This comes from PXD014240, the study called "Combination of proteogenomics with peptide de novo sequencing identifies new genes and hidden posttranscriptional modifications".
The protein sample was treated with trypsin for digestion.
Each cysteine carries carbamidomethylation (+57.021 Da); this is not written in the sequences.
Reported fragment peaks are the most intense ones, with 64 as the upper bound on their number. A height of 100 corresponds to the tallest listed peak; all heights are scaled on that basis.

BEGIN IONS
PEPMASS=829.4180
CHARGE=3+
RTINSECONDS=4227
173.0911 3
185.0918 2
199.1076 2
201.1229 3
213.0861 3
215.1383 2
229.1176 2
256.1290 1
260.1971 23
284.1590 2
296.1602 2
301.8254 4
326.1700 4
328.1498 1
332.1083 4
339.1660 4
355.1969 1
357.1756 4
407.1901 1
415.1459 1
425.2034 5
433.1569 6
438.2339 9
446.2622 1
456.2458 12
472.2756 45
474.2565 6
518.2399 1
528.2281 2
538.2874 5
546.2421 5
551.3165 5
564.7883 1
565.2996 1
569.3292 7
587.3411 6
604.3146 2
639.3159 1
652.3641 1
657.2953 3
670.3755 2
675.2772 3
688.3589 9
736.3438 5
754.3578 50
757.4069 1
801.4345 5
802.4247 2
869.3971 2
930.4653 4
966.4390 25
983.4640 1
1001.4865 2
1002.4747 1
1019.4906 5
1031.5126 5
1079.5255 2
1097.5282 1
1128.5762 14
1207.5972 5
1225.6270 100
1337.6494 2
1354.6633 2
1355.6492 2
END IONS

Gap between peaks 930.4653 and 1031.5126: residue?
Spacing 101.0473 -> threonine (T), residue mass 101.0477.

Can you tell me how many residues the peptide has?
It has 23 residues.

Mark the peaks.
y2 (260.1971), y4 (472.2756), y6 (688.3589), y7 (801.4345), y8 (930.4653), y9 (1031.5126), y10 (1128.5762), y10++ (564.7883), y11 (1225.6270), y12 (1354.6633), b2 (173.0911), b5 (474.2565), b6 (587.3411), b10 (1019.4906), y11-H2O (1207.5972), y11-H2O++ (604.3146), y12-NH3 (1337.6494), b3-H2O (256.1290), b4-H2O (357.1756), b5-H2O (456.2458), b6-H2O (569.3292), b7-H2O (670.3755), b8-H2O (757.4069), b10-H2O (1001.4865), a5 (446.2622), int(DP-CO) (185.0918), int(PT) (199.1076), int(TV) (201.1229), int(DP) (213.0861), int(IT) (215.1383), int(DI) (229.1176), int(PPT) (296.1602), int(PDL) (326.1700), int(PTE) (328.1498), int(SED) (332.1083), int(EPPT) (425.2034), int(TSED) (433.1569), int(PPTEI) (538.2874)

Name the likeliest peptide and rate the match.
#1 TATTVITSEDIEPPTEITDPDLK	high

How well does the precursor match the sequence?
The error is -0.1 ppm relative to the theoretical m/z of 829.4180.

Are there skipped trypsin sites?
Missed sites: 0.